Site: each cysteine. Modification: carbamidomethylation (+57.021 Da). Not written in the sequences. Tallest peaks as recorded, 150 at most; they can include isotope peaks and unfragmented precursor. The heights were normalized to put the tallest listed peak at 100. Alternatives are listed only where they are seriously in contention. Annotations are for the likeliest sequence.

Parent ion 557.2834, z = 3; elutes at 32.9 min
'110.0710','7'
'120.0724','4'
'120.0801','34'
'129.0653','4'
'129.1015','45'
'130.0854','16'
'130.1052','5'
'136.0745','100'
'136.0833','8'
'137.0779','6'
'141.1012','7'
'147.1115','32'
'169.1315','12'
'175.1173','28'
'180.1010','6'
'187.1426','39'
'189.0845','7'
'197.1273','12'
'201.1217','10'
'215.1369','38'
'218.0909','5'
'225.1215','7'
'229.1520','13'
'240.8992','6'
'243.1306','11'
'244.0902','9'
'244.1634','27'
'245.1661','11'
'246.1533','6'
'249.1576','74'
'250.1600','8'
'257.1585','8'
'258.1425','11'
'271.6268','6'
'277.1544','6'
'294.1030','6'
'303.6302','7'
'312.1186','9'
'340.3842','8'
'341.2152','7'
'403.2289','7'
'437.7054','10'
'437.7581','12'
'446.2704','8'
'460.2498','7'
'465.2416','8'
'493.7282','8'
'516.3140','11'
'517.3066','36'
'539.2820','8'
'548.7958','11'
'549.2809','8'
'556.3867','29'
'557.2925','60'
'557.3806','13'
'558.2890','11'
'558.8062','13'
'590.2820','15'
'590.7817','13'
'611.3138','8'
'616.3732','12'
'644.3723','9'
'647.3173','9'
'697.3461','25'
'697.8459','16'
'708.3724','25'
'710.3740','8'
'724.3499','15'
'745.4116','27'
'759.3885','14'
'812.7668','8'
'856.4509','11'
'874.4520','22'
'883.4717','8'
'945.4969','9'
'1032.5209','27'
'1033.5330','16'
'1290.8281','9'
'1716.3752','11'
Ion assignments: 147.1115 [y1+ +K] | 446.2704 [y4+ +NGK] | 517.3066 [y5+ +A] | 616.3732 [y6+ +V] | 745.4116 [y7+ +E] | 874.4520 [y8+ +E] | 945.4969 [y9+ +A] | 1032.5209 [y10+ +S] | 590.2820 [y11++ +M(+15.99)] | 697.3461 [y13++ +TI] | 277.1544 [b2+ +IY] | 129.1015 [y1-H2O+] | 130.0854 [y1-NH3+] | 856.4509 [y8-H2O+] | 249.1576 [a2+] | 187.1426 [int. TI-CO] | 197.1273 [int. TI-H2O] | 215.1369 [int. TI] | 136.0745 [imm. Y] | 130.1052 [y1-H2O+ iso1] | 137.0779 [imm. Y iso1] | 250.1600 [a2+ iso1] | 590.7817 [y11++ iso1] | 697.8459 [y13++ iso1] | 1033.5330 [y10+ iso1]
Suggested sequence: IYTIM(+15.99)SAEEVANGKK
Match probability: 99%
PTMs: oxidation on M5
Chemical formula: C72H120N18O25S
Theoretical neutral mass: 1668.8393 Da
Mass error: -6.5 ppm
Matched intensity: 50%
Bonds covered: 10 of 14
Protein: CCR4-NOT transcription complex subunit 6-like (CNOT6L, Q96LI5)
Location: 19-33
Measured neutral mass: 1668.828 Da
Residues whose order the peaks leave open: I1-Y2, T3-I4, N12-K14

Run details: Taxon: Homo sapiens. Protease for the digest: trypsin. The spectra were recorded with HCD fragmentation.